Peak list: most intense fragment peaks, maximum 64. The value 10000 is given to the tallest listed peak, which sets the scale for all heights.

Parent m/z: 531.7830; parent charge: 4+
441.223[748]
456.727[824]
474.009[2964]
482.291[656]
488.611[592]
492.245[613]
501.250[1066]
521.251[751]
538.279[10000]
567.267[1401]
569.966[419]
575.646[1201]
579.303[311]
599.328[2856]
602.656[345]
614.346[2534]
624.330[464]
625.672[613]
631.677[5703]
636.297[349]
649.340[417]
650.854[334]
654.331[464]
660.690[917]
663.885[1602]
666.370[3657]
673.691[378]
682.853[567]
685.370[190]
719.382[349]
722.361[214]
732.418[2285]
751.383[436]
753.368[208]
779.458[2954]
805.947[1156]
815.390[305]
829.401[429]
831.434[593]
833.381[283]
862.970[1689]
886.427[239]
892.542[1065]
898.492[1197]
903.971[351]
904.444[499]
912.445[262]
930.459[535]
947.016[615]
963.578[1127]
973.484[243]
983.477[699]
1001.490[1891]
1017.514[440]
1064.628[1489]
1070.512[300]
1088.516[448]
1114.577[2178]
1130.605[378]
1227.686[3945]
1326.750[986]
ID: SGSPANFHVYTALLKPHER, probability 0.99
Monoisotopic mass: 2123.0912 Da
Bond coverage: 15 of 18
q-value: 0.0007
Stretches of unproven order: S1-G2, H17-R19
Labelled peaks:
y(3)	441.223
y(4)	538.279
y(5)	666.370
y(6)	779.458
y(7)	892.542
y(8)	963.578
y(8)++	482.291
y(9)	1064.628
y(10)	1227.686
y(10)++	614.346
y(11)	1326.750
y(11)++	663.885
y(12)++	732.418
y(12)+++	488.611
y(13)++	805.947
y(14)++	862.970
y(14)+++	575.646
y(15)++	898.492
y(15)+++	599.328
y(16)++	947.016
y(16)+++	631.677
y(16)++++	474.009
y(17)+++	660.690
y(4)-NH3	521.251
y(5)-NH3	649.340
internal HVYT	501.250
internal PANFH	567.267

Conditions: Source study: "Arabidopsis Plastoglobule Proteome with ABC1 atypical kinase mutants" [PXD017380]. The biological source of the sample is Arabidopsis thaliana. The study asks how loss of ABC1 atypical kinases changes the protein composition of chloroplast plastoglobules and thylakoids in Arabidopsis. Wild type and null mutants abc1k1, abc1k3 and abc1k6 were grown on soil, and plastoglobule and thylakoid proteins were separated on two gels (biological replicates). Each lane was cut into gel slices and analysed by label-free LC-MS/MS. Experimental condition: strain: Col-0; time: 2.5 weeks growth; medium: soil, 16 hour photoperiod. Proteins were proteolysed with trypsin. Mass spectrometer used: Q Exactive.